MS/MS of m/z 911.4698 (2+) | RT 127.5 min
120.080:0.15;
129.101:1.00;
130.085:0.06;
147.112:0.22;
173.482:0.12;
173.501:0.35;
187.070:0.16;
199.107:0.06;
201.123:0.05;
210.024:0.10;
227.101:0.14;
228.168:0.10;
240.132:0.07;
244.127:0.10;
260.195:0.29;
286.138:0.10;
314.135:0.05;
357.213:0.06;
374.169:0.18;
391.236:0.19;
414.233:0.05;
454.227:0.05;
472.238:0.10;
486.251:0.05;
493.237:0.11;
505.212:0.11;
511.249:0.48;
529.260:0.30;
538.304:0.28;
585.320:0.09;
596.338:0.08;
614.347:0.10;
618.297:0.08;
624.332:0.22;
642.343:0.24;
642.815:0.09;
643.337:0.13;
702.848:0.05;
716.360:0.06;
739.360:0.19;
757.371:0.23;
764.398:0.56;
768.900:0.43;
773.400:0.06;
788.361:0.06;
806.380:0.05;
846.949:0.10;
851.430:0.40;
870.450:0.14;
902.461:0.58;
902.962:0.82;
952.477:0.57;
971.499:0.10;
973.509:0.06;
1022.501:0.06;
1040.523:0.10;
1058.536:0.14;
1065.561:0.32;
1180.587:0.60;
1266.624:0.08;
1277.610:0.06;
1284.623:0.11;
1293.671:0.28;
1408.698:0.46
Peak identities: [(120.080, "imm. F"), (129.101, "y1-18"), (130.085, "y1-17"), (147.112, "y1"), (187.070, "b2"), (199.107, "int. PE-28"), (227.101, "int. PE"), (228.168, "int. VK"), (244.127, "int. KD"), (260.195, "y2"), (286.138, "b3"), (314.135, "int. SPE"), (357.213, "int. KDI"), (374.169, "int. PEF"), (391.236, "y3"), (414.233, "b4"), (472.238, "int. KDID"), (486.251, "b9(2+)"), (505.212, "int. PEFM"), (511.249, "b5-18"), (529.260, "b5"), (538.304, "y4"), (614.347, "a6"), (618.297, "int. PEFMI"), (624.332, "b6-18"), (642.343, "b6"), (642.815, "b12(2+)"), (739.360, "b7-18"), (757.371, "b7"), (764.398, "y6"), (768.900, "y13(2+)"), (846.949, "y15(2+)"), (851.430, "y7"), (870.450, "b8"), (902.461, "precursor-18(2+)"), (902.962, "precursor-18(2+) isotope"), (952.477, "y8"), (971.499, "b9"), (1040.523, "b10-18"), (1058.536, "b10"), (1065.561, "y9"), (1180.587, "y10"), (1266.624, "b12-18"), (1284.623, "b12"), (1293.671, "y11"), (1408.698, "y12")]
Leading candidate: EGVKDIDITSPEFMIK
Confidence: confident
Lower-ranked matches: n/a
Modified residues: none; Mass error: +1.1 ppm; Explained intensity: 88%; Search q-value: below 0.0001; Source protein: AHNAK nucleoprotein (Ahnak, E9Q616); Observed mass: 1820.925 Da; Stretches of unproven order: P11-E12

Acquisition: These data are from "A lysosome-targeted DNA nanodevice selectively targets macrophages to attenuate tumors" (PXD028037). The sample analysed here came from Mus musculus. The protease here was trypsin. MS instrument: Orbitrap Fusion Lumos | fragmentation: HCD.